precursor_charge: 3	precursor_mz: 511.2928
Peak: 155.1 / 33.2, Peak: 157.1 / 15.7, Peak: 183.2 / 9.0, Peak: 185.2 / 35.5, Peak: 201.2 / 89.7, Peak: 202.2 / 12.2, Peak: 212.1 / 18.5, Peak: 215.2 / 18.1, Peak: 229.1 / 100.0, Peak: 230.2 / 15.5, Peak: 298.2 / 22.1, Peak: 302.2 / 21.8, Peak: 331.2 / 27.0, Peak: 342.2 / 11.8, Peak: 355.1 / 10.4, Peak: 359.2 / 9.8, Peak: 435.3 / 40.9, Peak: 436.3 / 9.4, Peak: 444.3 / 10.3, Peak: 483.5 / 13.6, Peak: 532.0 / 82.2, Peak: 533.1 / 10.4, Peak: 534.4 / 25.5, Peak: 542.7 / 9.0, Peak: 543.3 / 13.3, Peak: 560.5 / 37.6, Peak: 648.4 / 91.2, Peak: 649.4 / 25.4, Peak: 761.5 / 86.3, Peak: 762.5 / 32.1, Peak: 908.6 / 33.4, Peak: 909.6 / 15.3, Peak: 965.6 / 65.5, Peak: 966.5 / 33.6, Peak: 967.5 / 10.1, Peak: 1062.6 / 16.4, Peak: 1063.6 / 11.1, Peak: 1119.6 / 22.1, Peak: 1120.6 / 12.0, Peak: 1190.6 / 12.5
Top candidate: VEIAGPGFINVHLR[Label:13C(6)15N(4)] (99%)
Modified residues: a heavy SILAC label on R14
Mass error: +1.3 ppm
Matched intensity: 82%
Source protein: Arginine--tRNA ligase, cytoplasmic (RARS1, P54136)
Protein positions: 154-167
Neutral mass: 1530.857 Da
Fragment assignments:
185.2	y1
201.2	a2
212.1	b2-NH3
229.1	b2
298.2	y2
342.2	b3
355.1	y9(3+)
435.3	y3
436.3	y3 13C
483.5	y8(2+)
532.0	y9(2+)
534.4	y4
560.5	y10(2+)
648.4	y5
649.4	y5 13C
761.5	y6
762.5	y6 13C
908.6	y7
909.6	y7 13C
965.6	y8
966.5	y8 13C
1062.6	y9
1063.6	y9 13C
1119.6	y10
1120.6	y10 13C
1190.6	y11

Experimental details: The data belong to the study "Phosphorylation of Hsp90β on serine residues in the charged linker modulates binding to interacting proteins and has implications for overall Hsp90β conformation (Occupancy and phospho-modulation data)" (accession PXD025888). Sample from Homo sapiens. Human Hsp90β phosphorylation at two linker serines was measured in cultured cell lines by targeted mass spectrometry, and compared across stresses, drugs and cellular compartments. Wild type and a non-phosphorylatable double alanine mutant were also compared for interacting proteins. Tandem mass spectra were obtained on Orbitrap Fusion. Expect fragment mass errors of up to 0.5 m/z.